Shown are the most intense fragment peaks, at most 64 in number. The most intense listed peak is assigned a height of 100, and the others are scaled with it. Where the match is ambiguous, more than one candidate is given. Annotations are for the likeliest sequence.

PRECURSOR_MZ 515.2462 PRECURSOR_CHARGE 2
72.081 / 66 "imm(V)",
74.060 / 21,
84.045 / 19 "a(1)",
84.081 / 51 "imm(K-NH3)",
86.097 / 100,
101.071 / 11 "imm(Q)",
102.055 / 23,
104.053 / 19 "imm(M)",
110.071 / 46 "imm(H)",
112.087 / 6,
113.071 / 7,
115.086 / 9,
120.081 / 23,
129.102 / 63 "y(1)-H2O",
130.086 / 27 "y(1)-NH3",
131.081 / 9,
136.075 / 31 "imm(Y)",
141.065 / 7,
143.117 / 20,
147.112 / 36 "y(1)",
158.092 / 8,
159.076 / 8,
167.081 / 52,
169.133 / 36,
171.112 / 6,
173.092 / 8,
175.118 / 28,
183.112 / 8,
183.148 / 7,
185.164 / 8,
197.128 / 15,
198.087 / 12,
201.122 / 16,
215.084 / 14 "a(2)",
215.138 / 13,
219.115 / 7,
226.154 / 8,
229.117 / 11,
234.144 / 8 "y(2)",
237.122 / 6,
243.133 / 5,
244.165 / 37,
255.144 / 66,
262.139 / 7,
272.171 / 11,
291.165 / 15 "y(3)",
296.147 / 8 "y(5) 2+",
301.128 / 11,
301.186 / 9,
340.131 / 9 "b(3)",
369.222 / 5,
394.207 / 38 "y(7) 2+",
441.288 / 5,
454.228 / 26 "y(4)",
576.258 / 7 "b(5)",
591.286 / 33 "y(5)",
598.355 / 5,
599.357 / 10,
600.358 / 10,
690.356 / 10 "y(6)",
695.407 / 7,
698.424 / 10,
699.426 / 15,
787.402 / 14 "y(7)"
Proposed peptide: [Gln->pyro-Glu]-QMPVHYGSK
Confidence: almost certain, 99%
Molecular formula: C46H68N12O13S | Calculated monoisotopic mass: 1028.4750 Da | Precursor mass error: +2.8 ppm | Explained intensity: 44% | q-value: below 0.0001 | From protein: 2-oxoisovalerate dehydrogenase subunit alpha (BCKDHA, A0A671XLX9)

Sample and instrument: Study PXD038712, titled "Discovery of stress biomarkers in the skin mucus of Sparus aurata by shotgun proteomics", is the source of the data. The analysed material came from Sparus aurata. The sample: material: skin mucus; treatment: hypoxia. Digestion enzyme: trypsin. The instrument in this experiment was Q Exactive.